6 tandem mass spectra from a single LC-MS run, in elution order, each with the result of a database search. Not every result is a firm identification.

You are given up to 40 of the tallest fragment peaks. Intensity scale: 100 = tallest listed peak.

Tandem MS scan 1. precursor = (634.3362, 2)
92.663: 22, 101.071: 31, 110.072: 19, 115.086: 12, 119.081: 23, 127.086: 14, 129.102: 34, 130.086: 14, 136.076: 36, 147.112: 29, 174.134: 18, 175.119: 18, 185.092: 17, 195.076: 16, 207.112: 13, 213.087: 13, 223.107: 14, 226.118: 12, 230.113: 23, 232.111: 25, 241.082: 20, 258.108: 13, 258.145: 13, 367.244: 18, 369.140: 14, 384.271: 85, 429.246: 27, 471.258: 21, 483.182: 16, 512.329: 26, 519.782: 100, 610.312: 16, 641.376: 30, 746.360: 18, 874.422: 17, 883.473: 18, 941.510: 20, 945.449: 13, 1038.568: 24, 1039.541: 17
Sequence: TQPPSVSAAPGQK
P(correct): 85%
Alternatives: anything else (prob. 15%)
Formula: C54H90N16O19 | Explained intensity: 41% | Bonds covered: 5 of 12 | Organism: Homo sapiens | Peptide ends: one end was not made by the enzyme | Stretches of unproven order: T1-Q2, P4-V6, S7-A9, P10-Q12
Labelled peaks:
519.782 y(11)^2
129.102 y(1)-H2O
101.071 imm. Q
147.112 y(1)
429.246 y(4)
1038.568 y(11)
230.113 b(2)
471.258 y(10)^2
941.510 y(10)
610.312 b(6)
130.086 y(1)-NH3
213.087 b(2)-NH3
258.145 y(2)-NH3
226.118 int APG

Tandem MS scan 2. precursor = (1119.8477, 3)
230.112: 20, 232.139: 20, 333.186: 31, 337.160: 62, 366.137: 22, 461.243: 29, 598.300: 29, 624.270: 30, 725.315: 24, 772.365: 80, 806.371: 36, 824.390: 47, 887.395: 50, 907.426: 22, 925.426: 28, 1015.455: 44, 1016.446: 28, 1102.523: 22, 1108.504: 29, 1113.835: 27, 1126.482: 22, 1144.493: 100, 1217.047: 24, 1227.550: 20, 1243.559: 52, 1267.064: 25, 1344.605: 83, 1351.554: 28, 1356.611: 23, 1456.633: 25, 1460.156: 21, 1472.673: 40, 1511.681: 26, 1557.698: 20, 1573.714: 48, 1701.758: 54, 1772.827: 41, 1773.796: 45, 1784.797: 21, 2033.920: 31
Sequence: AHQTGETVTGSGTQTQAGATQTVEQDSSHQTGR as its M+1 isotope
P(correct): 80%
Alternatives: AHQTGETVTGSGTQ[+0.9840]TQAGATQTVEQDSSHQTGR (prob. 5%); anything else (prob. 15%)
Either deamidation, or the instrument picked a heavier isotope.
Organism: Homo sapiens
Labelled peaks (best match):
1144.493 y(10)
1344.605 y(12)
772.365 y(7)
337.160 b(3)
1701.758 y(16)
1243.559 y(11)
887.395 y(8)
1573.714 y(14)
824.390 b(8)
1015.455 y(9)
1772.827 y(17)
1472.673 y(13)
806.371 b(8)-H2O
333.186 y(3)
624.270 b(6)
1108.504 b(12)-H2O
461.243 y(4)
598.300 y(5)
925.426 b(9)
1113.835 p-NH3^3
1267.064 y(25)^2
725.315 b(7)
907.426 b(9)-H2O
1126.482 y(10)-H2O
1460.156 y(29)^2
1227.550 b(13)
230.112 int QT
232.139 y(2)

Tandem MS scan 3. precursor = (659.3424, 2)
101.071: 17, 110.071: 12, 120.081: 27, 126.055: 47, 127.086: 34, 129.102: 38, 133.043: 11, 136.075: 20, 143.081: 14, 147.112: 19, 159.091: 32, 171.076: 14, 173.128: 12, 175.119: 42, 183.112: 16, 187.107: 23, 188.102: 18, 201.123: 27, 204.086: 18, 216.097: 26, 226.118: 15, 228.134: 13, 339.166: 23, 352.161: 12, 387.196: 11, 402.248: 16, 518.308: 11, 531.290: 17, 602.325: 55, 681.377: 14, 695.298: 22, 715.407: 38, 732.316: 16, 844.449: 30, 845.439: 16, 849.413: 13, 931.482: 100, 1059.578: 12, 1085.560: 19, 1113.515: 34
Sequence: NTK[+43.0058]SEIAELNR
P(correct): 85%
Alternatives: [+43.0058]-NTKSEIAELNR (prob. 5%)
The fragments leave the site open.
Formula: C53H92N18O21 | Explained intensity: 39% | Bonds covered: 8 of 10 | Organism: Homo sapiens | Stretches of unproven order: N1-T2, L9-N10
Labelled peaks (best match):
931.482 y(8)
602.325 y(5)
175.119 y(1)
715.407 y(6)
844.449 y(7)
216.097 b(2)
1085.560 y(9)-NH3
188.102 a(2)
531.290 y(4)
402.248 y(3)
387.196 b(3)

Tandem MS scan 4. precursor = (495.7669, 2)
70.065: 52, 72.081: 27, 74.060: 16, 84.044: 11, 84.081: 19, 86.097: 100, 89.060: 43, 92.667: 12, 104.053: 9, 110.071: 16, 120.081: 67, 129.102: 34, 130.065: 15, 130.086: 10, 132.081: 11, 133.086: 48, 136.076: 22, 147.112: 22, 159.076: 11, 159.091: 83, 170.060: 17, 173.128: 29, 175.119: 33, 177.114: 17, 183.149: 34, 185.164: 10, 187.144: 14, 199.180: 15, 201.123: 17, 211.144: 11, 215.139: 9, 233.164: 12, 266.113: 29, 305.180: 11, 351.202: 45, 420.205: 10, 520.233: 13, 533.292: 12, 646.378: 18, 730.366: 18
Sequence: TGWLLDGTK
P(correct): 95%
Alternatives: n/a
Formula: C45H71N11O14 | Explained intensity: 34% | Bonds covered: 6 of 8 | Organism: Homo sapiens | Peptide ends: one end was not made by the enzyme | Stretches of unproven order: T1-G2, G7-T8
Labelled peaks:
86.097 imm. L/I
159.091 imm. W
129.102 y(1)-H2O
147.112 y(1)
84.081 imm. K-NH3
646.378 y(6)
74.060 a(1)
533.292 y(5)
305.180 y(3)
159.076 b(2)
130.086 y(1)-NH3
420.205 y(4)

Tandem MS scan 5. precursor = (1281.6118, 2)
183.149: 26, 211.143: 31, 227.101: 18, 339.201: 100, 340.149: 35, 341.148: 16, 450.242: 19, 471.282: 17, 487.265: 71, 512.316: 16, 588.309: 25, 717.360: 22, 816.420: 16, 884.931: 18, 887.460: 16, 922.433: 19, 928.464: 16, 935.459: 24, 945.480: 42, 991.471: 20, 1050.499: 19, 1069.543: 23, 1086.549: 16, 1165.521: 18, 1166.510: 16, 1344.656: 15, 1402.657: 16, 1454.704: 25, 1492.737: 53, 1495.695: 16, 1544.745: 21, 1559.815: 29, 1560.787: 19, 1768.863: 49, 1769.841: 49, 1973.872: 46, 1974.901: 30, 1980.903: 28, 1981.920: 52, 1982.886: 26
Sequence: no peptide assigned

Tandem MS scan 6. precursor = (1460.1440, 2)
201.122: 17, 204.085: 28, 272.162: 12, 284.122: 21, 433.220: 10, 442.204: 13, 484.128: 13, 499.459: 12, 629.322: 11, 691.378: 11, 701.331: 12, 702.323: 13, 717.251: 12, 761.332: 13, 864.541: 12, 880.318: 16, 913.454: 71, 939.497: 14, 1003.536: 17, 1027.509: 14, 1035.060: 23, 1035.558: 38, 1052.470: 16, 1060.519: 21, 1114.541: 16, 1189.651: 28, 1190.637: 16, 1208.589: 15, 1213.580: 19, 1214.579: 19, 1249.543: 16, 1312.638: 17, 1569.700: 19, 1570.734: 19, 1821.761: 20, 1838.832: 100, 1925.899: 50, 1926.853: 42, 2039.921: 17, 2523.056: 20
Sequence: DPALC[+57.0215]C[+57.0215]YLSPGDEQ[+0.9840]VNC[+57.0215]FNINYLR
P(correct): 60%
Alternatives: DPALC[+57.0215]C[+57.0215]YLSPGDEQVNC[+57.0215]FNINYLR as its M+1 isotope (prob. 5%); anything else (prob. 35%)
Either deamidation, or the instrument picked a heavier isotope.
Labelled peaks (best match):
1926.853 y(16)
284.122 b(3)
2523.056 y(20)
1214.579 y(9) M+1
1570.734 y(12)
1213.580 y(9)
2039.921 y(17)
1312.638 y(10)
939.497 y(7)
484.128 int C[+57.0215]C[+57.0215]Y

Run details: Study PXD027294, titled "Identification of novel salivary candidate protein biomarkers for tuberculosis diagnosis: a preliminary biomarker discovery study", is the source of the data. This one is from Homo sapiens. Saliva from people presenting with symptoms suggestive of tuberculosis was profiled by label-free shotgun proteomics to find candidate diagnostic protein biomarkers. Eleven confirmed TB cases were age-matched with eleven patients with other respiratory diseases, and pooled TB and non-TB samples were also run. Conditions of this sample: material: saliva. The proteins had been digested by trypsin. Fragmentation: HCD; instrument: Q Exactive.